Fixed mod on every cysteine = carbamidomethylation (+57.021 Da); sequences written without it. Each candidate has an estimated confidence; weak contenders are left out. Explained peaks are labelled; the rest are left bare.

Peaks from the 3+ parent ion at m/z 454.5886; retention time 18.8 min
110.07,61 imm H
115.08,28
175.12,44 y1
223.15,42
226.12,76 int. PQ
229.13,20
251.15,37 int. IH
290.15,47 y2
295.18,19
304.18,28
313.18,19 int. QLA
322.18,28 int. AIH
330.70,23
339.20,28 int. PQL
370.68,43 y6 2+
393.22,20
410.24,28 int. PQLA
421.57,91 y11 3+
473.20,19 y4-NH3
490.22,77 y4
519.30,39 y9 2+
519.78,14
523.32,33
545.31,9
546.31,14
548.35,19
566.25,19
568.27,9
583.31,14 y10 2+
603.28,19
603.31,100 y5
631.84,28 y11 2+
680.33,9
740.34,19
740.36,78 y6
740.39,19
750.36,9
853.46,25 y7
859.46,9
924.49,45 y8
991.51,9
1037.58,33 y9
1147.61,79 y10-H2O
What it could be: {"VPQLAIHLAEDR": 0.99}
PTMs: none
Calculated monoisotopic mass: 1360.7463 Da
Matched intensity: 73%
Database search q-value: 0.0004
Neutral mass: 1360.744 Da

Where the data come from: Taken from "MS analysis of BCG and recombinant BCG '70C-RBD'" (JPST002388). Recorded for this sample: organism: Mycobacterium bovis BCG; medium: Sauton medium; extract: SDS-PAGE gel band, in-gel trypsin digest. Proteolysis: trypsin. These spectra were measured on TripleTOF 5600.